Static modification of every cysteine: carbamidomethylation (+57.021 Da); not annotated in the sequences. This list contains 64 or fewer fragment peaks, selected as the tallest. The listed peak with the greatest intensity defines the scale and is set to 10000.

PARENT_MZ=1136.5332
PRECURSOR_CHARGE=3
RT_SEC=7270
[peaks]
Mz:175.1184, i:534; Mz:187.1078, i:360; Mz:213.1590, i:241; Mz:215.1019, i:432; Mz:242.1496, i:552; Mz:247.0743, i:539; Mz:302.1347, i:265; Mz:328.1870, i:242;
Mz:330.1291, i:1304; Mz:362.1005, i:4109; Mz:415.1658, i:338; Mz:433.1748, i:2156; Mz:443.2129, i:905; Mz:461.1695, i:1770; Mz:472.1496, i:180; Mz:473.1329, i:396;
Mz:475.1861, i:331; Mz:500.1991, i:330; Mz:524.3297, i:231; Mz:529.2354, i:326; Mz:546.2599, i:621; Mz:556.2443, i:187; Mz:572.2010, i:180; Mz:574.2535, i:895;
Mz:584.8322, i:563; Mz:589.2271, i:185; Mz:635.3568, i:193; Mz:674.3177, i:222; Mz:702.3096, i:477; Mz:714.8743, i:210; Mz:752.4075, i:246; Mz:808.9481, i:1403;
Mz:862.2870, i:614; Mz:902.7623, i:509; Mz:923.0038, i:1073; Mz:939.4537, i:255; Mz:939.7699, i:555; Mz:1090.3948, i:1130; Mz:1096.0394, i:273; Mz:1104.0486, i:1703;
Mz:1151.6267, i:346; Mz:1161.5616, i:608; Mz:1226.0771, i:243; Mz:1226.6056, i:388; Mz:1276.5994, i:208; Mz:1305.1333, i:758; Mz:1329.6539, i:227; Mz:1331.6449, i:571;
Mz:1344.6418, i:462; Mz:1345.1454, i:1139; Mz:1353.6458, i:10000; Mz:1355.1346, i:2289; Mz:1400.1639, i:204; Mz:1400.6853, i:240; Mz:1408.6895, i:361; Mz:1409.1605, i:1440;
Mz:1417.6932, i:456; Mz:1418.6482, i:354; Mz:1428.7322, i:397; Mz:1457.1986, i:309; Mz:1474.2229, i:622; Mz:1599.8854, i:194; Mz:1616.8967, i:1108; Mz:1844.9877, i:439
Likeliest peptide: MDDVLQPGTEDCSDLDLSFTPATNLMPIRR (99%)
Formula: C143H231N39O51S3; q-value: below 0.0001; Protein match: Glycolipid-binding domain-containing protein (SPO0134, Q5LWT3); Protein's organism: Ruegeria pomeroyi; Precursor neutral mass: 3406.578 Da
Assignments: 175.1184 -> y1, 584.8322 -> y10++, 635.3568 -> y11++, 752.4075 -> y13++, 1616.8967 -> y14, 808.9481 -> y14++, 1844.9877 -> y16, 923.0038 -> y16++, 1104.0486 -> y19++, 1161.5616 -> y20++, 1226.0771 -> y21++, 1276.5994 -> y22++, 1353.6458 -> y24++, 1474.2229 -> y26++, 247.0743 -> b2, 362.1005 -> b3, 461.1695 -> b4, 574.2535 -> b5, 702.3096 -> b6, 524.3297 -> y4-NH3, 328.1870 -> y5-NH3++, 1151.6267 -> y10-NH3, 1344.6418 -> y24-H2O++, 1409.1605 -> y25-NH3++, 556.2443 -> b5-H2O, 433.1748 -> a4, 546.2599 -> a5, 674.3177 -> a6, 187.1078 -> internal DV-CO, 213.1590 -> internal VL, 215.1019 -> internal DV, 242.1496 -> internal LQ, 330.1291 -> internal DDV, 443.2129 -> internal DDVL, 500.1991 -> internal PGTED, 1345.1454 -> y24-H2O++ isotope

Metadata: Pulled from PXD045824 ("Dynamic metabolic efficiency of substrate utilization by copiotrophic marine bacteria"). The study's record names Alteromonas macleodii and Ruegeria pomeroyi DSS-3. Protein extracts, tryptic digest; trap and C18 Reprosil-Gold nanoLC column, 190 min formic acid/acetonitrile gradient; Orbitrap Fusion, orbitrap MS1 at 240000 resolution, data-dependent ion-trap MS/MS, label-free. Conditions of this sample: strain: DSS-3; material: cells; medium: acetate. The proteins were cleaved with trypsin. Mass spectrometer used: Orbitrap Fusion.